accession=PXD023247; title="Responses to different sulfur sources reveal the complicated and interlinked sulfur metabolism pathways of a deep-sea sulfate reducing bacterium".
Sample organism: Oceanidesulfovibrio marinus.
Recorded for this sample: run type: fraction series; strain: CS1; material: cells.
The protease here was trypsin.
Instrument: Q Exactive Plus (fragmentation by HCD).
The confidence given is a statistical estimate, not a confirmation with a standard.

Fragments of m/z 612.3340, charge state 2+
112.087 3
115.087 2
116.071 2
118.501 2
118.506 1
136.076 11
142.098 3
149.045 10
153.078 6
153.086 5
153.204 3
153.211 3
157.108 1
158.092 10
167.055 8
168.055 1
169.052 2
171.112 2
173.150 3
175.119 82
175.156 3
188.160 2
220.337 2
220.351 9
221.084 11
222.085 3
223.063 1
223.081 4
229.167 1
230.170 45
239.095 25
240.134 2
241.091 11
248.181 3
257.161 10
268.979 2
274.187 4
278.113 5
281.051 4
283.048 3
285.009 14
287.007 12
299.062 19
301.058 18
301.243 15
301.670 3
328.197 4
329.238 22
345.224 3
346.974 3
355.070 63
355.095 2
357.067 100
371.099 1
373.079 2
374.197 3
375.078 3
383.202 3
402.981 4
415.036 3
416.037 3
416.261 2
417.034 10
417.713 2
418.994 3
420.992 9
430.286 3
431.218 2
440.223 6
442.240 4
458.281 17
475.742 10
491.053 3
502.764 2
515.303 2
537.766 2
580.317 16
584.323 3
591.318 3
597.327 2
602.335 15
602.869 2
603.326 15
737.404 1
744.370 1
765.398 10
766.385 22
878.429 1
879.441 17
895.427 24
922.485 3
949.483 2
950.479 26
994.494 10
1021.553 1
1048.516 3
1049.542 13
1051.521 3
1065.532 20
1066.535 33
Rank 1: [TMT6plex]-VEGSYNAVR [99%]
Chemical formula: C50[13C]4H87N14[15N]O17 | Bonds covered: 8 of 8 | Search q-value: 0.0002 | Residues the ladder does not order: none
Peak identities: 112.087 -> Imm-R-NH3, 136.076 -> Imm-Y, 157.108 -> y(1)-H2O, 158.092 -> y(1)-NH3, 175.119 -> y(1), 230.170 -> intact tag, 257.161 -> y(2)-NH3, 274.187 -> y(2), 301.243 -> a(1), 328.197 -> y(3)-NH3, 329.238 -> b(1), 345.224 -> y(3), 430.286 -> a(2), 442.240 -> y(4)-NH3, 458.281 -> b(2), 515.303 -> b(3), 584.323 -> b(4)-H2O, 602.335 -> b(4), 603.326 -> precursor-H2O²⁺, 737.404 -> a(5), 765.398 -> b(5), 766.385 -> y(7), 879.441 -> b(6), 895.427 -> y(8), 922.485 -> a(7), 950.479 -> b(7), 1021.553 -> a(8), 1049.542 -> b(8)